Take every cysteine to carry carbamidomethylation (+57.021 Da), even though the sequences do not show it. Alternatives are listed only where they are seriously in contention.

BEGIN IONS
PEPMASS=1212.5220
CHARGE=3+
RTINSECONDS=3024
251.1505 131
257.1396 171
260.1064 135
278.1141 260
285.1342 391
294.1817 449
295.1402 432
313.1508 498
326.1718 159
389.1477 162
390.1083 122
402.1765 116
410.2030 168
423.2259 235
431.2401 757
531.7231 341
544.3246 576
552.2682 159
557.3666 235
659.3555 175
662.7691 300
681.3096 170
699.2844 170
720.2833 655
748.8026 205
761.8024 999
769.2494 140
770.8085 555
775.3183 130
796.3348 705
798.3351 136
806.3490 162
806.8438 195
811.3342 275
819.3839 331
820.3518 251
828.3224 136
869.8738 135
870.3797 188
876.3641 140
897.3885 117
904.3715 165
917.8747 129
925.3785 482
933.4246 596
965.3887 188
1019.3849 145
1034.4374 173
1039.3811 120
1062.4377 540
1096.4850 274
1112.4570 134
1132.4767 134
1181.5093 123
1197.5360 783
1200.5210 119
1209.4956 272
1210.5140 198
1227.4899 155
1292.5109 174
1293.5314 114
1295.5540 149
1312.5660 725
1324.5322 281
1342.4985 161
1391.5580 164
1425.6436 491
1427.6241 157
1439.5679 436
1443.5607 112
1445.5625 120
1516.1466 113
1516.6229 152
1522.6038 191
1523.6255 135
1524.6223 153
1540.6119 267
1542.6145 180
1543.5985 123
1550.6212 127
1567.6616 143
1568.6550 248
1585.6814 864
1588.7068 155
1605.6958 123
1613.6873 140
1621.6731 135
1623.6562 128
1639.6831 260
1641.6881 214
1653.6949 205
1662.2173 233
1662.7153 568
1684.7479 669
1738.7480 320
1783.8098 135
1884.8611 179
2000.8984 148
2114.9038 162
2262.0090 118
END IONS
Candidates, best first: {"SPQPPVEEEDEHFDDTVVCLDTYNCDLHFK": "99%"}
PTMs: only the fixed ones
Monoisotopic mass: 3634.5504 Da
Intensity explained: 43%
Cleavages seen: 18 of 29
Species: Homo sapiens
Order not shown by the fragments: S1-Q3, P5-H12, F29-K30
Annotation: 294.1817 y2, 431.2401 y3, 544.3246 y4, 659.3555 y5, 819.3839 y6, 933.4246 y7, 1096.4850 y8, 1197.5360 y9, 1312.5660 y10, 1425.6436 y11, 1585.6814 y12, 1684.7479 y13, 1783.8098 y14, 1884.8611 y15, 2114.9038 y17, 2262.0090 y18, 1613.6873 y26++, 1662.2173 y27++, 313.1508 b3, 410.2030 b4, 876.3641 b15++, 1567.6616 y12-H2O, 1568.6550 y12-NH3, 1653.6949 y27-NH3++, 295.1402 b3-H2O, 917.8747 b16-H2O++, 326.1718 int(PVE), 389.1477 int(CLD), 390.1083 int(NCD), 423.2259 int(PPVE), 552.2682 int(PPVEE), 681.3096 int(PPVEEE), 699.2844 int(PVEEED), 1662.7153 y27++ isotope

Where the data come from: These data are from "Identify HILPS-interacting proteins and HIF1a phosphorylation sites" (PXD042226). The sample derives from Homo sapiens. The sample: material: in vitro kinase reaction (recombinant GST-HIF1a); treatment: kinase: PLK1 T210D (active). The digest was prepared with trypsin. The instrument was Q Exactive, and the fragmentation method was HCD.